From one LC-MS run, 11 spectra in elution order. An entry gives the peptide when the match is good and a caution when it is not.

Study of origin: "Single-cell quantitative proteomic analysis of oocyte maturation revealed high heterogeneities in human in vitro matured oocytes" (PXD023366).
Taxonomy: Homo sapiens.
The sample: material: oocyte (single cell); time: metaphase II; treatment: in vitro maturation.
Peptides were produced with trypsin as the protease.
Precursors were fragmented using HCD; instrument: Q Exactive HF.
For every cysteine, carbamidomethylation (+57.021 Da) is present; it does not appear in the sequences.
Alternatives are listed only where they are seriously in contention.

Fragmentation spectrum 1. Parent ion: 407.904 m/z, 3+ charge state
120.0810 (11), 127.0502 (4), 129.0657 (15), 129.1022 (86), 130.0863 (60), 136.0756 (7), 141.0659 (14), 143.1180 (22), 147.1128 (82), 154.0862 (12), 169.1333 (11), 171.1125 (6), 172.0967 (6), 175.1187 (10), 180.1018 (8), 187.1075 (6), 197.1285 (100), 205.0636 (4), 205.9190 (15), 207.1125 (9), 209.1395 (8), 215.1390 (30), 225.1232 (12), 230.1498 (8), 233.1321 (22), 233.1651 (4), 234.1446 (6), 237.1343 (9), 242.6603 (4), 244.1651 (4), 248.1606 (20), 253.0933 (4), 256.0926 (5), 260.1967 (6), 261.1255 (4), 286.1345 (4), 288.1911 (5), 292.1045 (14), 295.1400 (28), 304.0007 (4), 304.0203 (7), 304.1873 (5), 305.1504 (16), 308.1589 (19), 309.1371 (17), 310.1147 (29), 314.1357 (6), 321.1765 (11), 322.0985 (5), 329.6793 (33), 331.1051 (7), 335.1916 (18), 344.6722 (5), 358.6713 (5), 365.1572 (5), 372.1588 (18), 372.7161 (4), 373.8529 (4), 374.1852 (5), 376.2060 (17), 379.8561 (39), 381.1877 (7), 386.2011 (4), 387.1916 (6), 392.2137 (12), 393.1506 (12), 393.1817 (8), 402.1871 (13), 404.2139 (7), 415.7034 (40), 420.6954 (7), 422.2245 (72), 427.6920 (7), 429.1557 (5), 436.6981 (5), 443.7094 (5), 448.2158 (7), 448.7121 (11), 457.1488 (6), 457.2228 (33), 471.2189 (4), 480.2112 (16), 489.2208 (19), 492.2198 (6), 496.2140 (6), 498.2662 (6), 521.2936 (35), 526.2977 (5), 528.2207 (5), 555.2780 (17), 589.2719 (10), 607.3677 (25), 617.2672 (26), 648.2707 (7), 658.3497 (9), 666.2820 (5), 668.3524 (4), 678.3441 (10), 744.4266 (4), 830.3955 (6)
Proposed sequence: AVLGHHPHVVR 25%
Annotated peaks:
143.1180  a2
171.1125  b2
175.1187  y1
304.1873  y5^2
372.7161  y6^2
526.2977  y9^2
607.3677  y5
744.4266  y6

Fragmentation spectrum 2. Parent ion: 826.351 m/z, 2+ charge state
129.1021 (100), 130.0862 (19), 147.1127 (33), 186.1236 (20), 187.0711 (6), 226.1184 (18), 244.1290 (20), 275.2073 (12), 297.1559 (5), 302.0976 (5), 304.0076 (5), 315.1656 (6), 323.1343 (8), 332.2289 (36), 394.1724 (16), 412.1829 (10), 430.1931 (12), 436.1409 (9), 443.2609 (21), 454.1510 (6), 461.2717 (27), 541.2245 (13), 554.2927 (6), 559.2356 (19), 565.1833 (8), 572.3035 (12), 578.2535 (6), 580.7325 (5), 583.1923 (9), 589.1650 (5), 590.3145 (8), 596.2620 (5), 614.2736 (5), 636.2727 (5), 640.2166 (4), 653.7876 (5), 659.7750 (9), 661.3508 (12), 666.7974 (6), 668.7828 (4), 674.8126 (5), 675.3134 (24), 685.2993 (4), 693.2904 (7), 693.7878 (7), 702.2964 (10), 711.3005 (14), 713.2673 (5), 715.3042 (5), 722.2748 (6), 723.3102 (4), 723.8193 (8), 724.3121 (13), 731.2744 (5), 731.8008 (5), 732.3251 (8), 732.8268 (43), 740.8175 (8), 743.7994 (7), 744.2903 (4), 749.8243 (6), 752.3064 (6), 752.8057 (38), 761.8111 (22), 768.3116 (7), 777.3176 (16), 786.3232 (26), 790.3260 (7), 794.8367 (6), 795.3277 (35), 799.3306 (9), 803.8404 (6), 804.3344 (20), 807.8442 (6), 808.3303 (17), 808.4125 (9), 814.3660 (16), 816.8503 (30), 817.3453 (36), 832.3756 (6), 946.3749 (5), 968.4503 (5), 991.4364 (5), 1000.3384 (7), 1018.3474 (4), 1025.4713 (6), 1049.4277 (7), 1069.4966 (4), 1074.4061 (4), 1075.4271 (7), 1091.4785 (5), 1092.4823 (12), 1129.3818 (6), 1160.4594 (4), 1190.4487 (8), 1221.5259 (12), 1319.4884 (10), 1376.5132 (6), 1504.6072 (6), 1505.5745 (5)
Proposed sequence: ADDKETCFAEEGKK plus an aluminium ion in place of three protons (+23.958 Da), site not determined 90%
Annotated peaks:
129.1021  y1-H2O
130.0862  y1-NH3
147.1127  y1
187.0711  b2
275.2073  y2
297.1559  internal EGK-H2O
302.0976  b3
315.1656  internal EGK
332.2289  y3
412.1829  b4-H2O
430.1931  b4
443.2609  y4-H2O
461.2717  y4
565.1833  b5-H2O
572.3035  y5-H2O
583.1923  b5
590.3145  y5
661.3508  y6
666.7974  y11-H2O^2
724.3121  y12-H2O^2
744.2903  b13-H2O^2
808.4125  y7
817.3453  precursor-H2O^2
968.4503  y8
1069.4966  y9
1505.5745  b13

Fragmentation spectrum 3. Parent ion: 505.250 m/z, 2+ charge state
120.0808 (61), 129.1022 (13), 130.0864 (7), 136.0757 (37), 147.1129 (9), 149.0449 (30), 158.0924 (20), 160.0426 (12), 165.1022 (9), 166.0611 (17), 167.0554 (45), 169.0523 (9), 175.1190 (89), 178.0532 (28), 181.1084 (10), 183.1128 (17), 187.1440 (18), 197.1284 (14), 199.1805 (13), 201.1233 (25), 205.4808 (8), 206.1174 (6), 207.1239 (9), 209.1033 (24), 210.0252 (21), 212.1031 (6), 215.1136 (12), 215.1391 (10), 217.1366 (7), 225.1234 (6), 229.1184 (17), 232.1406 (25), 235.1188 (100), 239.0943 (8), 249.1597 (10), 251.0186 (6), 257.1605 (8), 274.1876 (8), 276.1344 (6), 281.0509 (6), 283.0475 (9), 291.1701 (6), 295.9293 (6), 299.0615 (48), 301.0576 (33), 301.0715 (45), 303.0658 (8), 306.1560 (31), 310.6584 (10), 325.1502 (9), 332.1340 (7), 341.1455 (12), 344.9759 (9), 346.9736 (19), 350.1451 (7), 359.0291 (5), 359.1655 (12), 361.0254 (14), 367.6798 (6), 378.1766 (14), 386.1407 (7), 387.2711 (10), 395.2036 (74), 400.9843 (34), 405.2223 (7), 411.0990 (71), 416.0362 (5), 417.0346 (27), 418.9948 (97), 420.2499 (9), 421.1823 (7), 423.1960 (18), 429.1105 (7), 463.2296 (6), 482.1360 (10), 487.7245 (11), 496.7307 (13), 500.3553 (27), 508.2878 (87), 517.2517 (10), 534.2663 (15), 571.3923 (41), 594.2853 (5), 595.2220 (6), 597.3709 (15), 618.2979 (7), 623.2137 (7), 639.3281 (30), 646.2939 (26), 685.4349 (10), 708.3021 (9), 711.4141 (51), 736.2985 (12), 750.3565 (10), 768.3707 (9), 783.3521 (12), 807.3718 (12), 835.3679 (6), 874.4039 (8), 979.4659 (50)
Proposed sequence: DIDILIVR with an iron(III) ion in place of three protons (+52.911 Da) (unlocalised) 40%
Annotated peaks:
158.0924  y1-NH3
175.1190  y1
201.1233  a2
229.1184  b2
257.1605  y2-NH3
274.1876  y2
387.2711  y3
496.7307  precursor-NH3^2
500.3553  y4

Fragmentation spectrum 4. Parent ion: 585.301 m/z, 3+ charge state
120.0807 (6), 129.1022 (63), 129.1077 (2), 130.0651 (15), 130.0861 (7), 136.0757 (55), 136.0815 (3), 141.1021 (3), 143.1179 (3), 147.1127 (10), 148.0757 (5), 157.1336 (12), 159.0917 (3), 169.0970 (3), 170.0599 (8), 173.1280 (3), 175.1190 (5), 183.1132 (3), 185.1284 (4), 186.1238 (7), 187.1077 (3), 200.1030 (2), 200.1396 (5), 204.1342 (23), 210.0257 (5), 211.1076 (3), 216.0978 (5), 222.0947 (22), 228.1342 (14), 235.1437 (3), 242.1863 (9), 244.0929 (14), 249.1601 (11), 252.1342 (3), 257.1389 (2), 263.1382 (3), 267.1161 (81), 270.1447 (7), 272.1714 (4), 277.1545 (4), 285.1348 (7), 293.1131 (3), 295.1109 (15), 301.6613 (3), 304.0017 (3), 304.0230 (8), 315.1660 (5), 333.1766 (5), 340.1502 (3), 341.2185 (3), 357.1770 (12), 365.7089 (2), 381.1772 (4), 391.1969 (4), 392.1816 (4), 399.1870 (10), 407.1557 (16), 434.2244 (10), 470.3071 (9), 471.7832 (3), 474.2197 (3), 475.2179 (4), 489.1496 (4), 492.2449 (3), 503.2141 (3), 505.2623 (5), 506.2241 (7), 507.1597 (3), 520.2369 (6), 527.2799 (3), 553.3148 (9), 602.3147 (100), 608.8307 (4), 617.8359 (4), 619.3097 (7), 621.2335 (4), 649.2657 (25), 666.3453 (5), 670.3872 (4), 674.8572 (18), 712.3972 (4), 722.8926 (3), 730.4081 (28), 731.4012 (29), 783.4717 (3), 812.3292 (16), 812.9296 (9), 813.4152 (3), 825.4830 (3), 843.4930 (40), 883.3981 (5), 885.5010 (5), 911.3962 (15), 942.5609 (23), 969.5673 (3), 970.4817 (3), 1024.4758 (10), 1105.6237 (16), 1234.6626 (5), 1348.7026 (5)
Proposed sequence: no confident match

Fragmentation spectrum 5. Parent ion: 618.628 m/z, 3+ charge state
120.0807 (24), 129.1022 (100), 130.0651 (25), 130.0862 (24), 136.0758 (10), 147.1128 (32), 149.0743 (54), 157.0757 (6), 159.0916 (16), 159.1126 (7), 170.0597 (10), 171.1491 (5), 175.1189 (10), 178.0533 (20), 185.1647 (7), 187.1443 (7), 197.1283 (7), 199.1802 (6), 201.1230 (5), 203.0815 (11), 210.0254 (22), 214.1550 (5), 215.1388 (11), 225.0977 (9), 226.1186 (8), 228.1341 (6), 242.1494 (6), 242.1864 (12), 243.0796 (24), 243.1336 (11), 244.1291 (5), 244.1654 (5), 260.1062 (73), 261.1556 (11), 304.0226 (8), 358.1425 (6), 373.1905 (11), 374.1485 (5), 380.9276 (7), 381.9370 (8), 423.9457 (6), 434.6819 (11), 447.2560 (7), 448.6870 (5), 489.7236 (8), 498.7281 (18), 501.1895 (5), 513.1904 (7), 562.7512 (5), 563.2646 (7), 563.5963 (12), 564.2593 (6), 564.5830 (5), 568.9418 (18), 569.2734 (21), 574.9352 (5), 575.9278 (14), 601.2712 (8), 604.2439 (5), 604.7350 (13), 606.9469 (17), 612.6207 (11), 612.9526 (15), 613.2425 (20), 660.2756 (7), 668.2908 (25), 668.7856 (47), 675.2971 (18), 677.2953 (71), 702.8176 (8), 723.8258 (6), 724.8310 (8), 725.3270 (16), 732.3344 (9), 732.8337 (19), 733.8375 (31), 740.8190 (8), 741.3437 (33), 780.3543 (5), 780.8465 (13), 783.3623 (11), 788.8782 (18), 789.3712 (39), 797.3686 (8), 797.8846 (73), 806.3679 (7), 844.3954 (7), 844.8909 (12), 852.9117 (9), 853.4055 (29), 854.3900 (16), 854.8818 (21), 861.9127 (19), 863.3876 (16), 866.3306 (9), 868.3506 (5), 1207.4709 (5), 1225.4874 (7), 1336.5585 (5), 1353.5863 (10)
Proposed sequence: MQLKPMEINPEMLNK + a potassium ion in place of a proton (+37.956 Da) (site open) 90%
Annotated peaks:
129.1022  y1-H2O
130.0862  y1-NH3
147.1128  y1
214.1550  internal QL-CO
215.1388  internal EI-CO
228.1341  internal IN
242.1494  internal QL
242.1864  internal LK
243.0796  b2-NH3
243.1336  internal EI
244.1291  y2-NH3
260.1062  b2
261.1556  y2
358.1425  internal PME
373.1905  b3
489.7236  y8-H2O^2
498.7281  y8^2
612.6207  precursor-H2O^3
612.9526  precursor-NH3^3
668.2908  y11-H2O^2
668.7856  y11-NH3^2
675.2971  b11^2
677.2953  y11^2
732.3344  y12-H2O^2
732.8337  y12-NH3^2
740.8190  b12^2
741.3437  y12^2
788.8782  y13-H2O^2
789.3712  y13-NH3^2
797.3686  b13^2
797.8846  y13^2
852.9117  y14-H2O^2
853.4055  y14-NH3^2
854.3900  b14^2
861.9127  y14^2
866.3306  y7-NH3
1336.5585  y11-NH3
1353.5863  y11

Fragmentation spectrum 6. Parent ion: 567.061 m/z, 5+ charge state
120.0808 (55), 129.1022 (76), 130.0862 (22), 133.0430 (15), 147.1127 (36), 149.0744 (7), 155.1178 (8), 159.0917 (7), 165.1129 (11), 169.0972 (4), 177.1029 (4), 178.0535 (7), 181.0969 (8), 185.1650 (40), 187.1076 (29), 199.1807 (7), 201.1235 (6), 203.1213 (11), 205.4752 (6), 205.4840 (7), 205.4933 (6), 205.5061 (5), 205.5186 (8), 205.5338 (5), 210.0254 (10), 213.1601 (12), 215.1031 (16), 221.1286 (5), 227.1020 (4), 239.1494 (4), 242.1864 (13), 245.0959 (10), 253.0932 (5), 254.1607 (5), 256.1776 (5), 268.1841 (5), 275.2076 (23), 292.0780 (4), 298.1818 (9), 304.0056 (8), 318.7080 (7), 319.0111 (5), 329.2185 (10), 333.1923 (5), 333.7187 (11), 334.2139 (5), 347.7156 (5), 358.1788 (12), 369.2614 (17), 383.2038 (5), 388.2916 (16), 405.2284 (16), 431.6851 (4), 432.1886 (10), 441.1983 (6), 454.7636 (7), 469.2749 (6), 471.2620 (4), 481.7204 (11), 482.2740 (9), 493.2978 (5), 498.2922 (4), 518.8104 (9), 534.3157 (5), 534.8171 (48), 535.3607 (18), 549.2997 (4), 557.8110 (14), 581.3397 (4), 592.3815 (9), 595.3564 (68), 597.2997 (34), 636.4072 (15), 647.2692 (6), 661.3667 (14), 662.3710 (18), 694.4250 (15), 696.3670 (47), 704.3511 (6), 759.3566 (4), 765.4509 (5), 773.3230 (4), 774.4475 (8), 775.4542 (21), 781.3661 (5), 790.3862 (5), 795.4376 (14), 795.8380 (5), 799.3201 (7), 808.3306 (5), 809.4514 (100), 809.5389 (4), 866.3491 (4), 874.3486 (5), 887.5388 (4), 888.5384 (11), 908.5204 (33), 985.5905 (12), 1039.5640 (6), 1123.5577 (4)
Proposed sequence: unassigned

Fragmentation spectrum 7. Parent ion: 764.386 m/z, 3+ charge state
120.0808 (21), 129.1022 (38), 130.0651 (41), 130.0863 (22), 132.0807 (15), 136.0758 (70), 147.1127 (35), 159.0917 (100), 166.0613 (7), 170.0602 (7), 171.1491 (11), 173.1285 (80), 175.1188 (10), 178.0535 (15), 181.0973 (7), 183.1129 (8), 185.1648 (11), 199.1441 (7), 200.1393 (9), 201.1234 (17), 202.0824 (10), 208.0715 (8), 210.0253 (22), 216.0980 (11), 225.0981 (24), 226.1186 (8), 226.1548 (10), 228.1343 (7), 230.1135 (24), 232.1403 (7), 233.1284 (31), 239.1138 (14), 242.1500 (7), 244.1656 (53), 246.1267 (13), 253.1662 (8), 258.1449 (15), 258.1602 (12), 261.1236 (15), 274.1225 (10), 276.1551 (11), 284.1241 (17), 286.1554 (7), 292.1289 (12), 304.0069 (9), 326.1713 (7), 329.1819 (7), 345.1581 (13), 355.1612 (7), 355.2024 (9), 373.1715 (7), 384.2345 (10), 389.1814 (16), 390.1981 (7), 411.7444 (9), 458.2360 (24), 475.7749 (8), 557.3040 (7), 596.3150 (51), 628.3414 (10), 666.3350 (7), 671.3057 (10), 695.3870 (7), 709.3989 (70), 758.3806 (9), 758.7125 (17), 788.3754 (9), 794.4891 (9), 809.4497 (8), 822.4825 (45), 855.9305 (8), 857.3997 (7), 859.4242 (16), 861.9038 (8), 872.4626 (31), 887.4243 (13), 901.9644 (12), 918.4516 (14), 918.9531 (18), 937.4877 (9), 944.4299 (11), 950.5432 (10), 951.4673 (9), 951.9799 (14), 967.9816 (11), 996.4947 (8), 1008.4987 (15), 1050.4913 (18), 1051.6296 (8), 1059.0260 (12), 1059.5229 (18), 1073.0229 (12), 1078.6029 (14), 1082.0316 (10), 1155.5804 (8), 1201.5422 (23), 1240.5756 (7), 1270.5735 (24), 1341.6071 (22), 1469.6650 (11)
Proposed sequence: no confident match

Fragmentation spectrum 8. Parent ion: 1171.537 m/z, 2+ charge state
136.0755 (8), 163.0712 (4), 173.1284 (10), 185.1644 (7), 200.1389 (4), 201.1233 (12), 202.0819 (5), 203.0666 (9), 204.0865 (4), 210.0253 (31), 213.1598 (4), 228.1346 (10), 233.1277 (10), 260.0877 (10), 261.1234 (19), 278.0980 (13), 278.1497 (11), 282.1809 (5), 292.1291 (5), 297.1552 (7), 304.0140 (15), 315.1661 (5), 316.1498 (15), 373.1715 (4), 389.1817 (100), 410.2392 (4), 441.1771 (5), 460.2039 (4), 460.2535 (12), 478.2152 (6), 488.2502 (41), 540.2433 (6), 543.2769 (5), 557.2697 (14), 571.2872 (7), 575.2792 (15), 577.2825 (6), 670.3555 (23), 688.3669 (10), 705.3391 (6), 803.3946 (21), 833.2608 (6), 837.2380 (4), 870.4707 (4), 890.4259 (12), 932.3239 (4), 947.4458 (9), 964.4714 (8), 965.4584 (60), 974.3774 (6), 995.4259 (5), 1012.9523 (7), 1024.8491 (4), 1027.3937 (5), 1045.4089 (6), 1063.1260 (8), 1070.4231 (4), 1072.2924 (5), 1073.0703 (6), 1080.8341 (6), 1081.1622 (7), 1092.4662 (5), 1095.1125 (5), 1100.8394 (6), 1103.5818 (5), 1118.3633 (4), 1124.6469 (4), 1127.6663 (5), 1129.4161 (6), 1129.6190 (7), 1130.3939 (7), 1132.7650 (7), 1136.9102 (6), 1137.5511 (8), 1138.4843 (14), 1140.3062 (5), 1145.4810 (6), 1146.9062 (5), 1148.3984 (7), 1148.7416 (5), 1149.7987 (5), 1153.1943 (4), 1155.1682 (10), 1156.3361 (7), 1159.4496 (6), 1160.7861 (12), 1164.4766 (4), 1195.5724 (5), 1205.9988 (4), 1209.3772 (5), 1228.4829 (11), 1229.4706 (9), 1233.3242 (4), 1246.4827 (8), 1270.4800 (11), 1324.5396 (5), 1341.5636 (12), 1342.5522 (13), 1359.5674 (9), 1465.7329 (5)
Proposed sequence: EVTEEVANKVSCAMTDEICR selected as M+1 50%
Annotated peaks:
201.1233  a2
577.2825  y4
995.4259  y8
1324.5396  y11-NH3
1341.5636  y11

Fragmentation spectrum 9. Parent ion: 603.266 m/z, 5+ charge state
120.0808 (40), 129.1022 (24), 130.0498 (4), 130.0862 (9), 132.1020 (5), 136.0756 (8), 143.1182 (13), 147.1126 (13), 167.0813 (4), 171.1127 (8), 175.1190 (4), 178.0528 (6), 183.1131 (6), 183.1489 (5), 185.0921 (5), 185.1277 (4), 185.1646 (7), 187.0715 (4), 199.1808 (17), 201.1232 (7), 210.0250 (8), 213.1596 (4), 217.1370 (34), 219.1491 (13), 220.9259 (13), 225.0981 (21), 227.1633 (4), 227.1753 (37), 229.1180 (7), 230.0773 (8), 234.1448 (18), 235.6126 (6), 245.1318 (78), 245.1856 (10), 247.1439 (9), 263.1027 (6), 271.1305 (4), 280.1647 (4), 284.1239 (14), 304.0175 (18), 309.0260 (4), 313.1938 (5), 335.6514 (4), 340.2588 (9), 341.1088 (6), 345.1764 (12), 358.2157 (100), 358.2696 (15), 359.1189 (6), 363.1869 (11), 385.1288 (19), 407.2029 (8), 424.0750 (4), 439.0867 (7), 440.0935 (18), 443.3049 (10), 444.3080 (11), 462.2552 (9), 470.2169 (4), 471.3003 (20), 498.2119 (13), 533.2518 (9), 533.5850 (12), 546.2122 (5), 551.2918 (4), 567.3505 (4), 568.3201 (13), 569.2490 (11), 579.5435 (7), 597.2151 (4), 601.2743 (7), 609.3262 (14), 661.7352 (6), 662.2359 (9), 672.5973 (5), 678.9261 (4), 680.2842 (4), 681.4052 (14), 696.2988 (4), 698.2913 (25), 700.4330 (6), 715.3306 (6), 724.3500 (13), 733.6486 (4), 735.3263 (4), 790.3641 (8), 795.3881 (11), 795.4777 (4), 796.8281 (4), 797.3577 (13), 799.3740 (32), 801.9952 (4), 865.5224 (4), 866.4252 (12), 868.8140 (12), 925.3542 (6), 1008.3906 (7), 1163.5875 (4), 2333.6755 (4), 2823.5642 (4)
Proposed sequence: SHCIAEVENDEMPADLPSLAADFVESK + a potassium ion in place of a proton (+37.956 Da) (site open) 90%
Annotated peaks:
120.0808  imm. F
129.1022  y1-H2O
130.0862  y1-NH3
147.1126  y1
225.0981  b2
234.1448  y2
341.1088  internal END-H2O
345.1764  y3-H2O
359.1189  internal END
363.1869  y3
385.1288  b3
462.2552  y4
470.2169  a4
498.2119  b4
569.2490  b5
609.3262  y5
680.2842  b6-H2O
698.2913  b6
715.3306  y13^2
724.3500  y6
795.3881  y7
797.3577  b7
799.3740  y15^2
866.4252  y8
868.8140  b15^2
925.3542  b16^2
1008.3906  b18-H2O^2
1163.5875  y11

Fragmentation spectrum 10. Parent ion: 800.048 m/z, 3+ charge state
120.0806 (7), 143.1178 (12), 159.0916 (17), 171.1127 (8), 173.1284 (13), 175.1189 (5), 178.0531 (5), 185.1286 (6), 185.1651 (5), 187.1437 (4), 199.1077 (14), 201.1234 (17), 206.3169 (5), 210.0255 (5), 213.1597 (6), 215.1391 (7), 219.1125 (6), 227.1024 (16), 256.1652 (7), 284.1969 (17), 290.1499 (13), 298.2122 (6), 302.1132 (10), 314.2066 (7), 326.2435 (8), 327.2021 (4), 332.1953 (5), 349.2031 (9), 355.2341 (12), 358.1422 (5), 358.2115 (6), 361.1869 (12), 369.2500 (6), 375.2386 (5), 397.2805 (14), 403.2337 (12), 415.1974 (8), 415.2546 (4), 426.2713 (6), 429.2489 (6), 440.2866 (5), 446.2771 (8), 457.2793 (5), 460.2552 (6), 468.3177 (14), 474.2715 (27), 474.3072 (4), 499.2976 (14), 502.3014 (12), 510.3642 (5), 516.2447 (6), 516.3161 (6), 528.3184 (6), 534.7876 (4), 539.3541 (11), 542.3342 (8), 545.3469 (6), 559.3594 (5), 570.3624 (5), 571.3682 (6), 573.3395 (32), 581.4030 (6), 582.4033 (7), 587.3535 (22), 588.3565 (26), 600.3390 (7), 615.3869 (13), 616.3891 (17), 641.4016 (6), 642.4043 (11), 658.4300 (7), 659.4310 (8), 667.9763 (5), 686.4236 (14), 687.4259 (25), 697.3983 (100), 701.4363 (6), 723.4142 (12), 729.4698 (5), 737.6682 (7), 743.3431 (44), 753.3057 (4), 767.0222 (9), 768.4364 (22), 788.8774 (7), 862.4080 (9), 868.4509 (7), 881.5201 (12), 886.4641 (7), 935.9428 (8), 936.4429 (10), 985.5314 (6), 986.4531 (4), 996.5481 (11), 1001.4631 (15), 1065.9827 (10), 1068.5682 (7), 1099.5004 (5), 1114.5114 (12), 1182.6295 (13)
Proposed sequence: VAPEMFFSPQVFEQPGPSIPR with a potassium ion in place of a proton (+37.956 Da); the site is not settled 40%
Annotated peaks:
120.0806  imm. F
143.1178  a2
171.1127  b2
175.1189  y1
723.4142  y7
743.3431  y19^3
767.0222  y20^3
788.8774  y14^2
862.4080  y15^2
935.9428  y16^2
936.4429  y16^2 M+1
1001.4631  y17^2
1065.9827  y18^2
1114.5114  y19^2

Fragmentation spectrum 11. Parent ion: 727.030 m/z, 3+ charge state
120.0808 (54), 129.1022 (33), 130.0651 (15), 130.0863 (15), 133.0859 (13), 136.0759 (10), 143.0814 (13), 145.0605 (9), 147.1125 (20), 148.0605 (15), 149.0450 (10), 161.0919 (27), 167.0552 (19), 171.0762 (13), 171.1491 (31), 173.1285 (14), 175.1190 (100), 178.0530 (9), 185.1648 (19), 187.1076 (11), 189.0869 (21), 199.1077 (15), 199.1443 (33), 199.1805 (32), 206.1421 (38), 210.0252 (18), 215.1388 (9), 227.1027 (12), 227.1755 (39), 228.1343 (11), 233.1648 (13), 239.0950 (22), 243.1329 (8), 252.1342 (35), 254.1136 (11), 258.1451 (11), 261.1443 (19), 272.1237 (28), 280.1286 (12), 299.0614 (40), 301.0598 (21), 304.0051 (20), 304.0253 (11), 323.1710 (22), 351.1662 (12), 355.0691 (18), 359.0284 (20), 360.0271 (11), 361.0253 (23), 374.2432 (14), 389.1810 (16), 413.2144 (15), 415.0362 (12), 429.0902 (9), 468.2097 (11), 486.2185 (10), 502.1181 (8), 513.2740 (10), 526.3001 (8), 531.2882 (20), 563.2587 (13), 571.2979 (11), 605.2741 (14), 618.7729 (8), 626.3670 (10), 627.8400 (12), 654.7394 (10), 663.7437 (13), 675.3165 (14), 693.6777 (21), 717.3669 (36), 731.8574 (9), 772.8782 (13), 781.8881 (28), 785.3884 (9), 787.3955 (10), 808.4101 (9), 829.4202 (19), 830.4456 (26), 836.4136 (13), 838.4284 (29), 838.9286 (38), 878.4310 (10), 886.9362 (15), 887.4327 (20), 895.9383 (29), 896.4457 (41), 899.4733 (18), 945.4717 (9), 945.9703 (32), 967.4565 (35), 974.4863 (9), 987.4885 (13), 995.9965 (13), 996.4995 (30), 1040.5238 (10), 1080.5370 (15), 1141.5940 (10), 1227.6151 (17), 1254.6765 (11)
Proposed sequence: TSTVDLPIENQLLWQIDR and a calcium ion in place of two protons (+37.947 Da), position not fixed by the fragments 90%
Annotated peaks:
161.0919  a2
171.0762  b2-H2O
175.1190  y1
189.0869  b2
272.1237  b3-H2O
486.2185  b5-H2O
513.2740  y4-H2O
531.2882  y4
717.3669  y5
772.8782  y12-H2O^2
781.8881  y12^2
829.4202  y13-H2O^2
830.4456  y6
838.4284  y13^2
838.9286  y13^2 M+1
886.9362  y14-H2O^2
887.4327  y14-NH3^2
895.9383  y14^2
896.4457  y14^2 M+1
945.4717  y15^2
987.4885  y16-NH3^2
995.9965  y16^2
996.4995  y16^2 M+1